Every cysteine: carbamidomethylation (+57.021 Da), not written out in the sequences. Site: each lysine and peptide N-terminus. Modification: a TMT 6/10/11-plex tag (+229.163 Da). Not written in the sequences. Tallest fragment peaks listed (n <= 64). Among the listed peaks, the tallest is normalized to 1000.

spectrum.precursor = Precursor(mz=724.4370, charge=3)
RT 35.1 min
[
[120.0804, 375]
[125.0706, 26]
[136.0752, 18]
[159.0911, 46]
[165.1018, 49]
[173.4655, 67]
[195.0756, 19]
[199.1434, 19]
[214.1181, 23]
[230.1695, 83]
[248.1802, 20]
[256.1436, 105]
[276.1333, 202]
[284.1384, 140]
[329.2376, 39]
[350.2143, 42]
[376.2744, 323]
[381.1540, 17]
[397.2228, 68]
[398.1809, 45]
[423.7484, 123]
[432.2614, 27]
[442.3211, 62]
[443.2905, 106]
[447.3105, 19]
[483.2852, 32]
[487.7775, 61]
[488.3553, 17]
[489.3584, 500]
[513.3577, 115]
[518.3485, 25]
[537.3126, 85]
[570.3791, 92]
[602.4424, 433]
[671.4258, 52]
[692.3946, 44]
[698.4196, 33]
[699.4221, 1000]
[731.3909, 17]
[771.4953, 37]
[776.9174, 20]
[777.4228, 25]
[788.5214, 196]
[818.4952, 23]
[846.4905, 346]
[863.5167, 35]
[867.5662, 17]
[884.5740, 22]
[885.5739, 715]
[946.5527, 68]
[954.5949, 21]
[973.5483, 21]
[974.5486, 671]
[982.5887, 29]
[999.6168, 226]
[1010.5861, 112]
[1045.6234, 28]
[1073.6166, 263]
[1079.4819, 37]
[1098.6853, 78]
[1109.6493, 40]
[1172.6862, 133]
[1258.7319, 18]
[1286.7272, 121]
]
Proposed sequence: VLAGEFQVVNPWLLK (confidence 99%)
PTMs: only the fixed ones
Mass error: -1.3 ppm
Explained intensity: 86%
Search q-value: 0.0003
Protein match: Ribonucleoside-diphosphate reductase (CTHT_0007080, G0RYL1)
Position in protein: 630-644
Observed mass: 2170.289 Da
Peaks accounted for:
699.4221 b5
885.5739 y5
974.5486 b7
489.3584 y2
602.4424 y3
120.0804 imm(F)
846.4905 b6
376.2744 y1
1073.6166 b8
999.6168 y6
276.1333 internal-FQ
788.5214 y4
284.1384 internal-PW
1172.6862 b9
1286.7272 b10
513.3577 b3
443.2905 y5^2+
256.1436 internal-PW-28
570.3791 b4
230.1695 whole tag
1098.6853 y7
946.5527 a7
397.2228 internal-PWL
442.3211 b2
671.4258 a5
159.0911 imm(W)
398.1809 internal-NPW
329.2376 b1
771.4953 y4-17
982.5887 y6-17
1045.6234 a8
818.4952 a6
214.1181 internal-VN
199.1434 internal-VV
1258.7319 a10

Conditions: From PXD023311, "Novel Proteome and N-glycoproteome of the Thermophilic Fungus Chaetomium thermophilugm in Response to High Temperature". Sample organism: Thermochaetoides thermophila. The sample: strain: CGMCC 3.17990; material: mycelium; medium: CCM medium; time: 3 days growth; temperature: 30, 50 and 55 °C mixed in one TMT set; fraction: 8. Protein cleavage by trypsin. Tandem mass spectra were obtained on Q Exactive Plus by means of HCD fragmentation.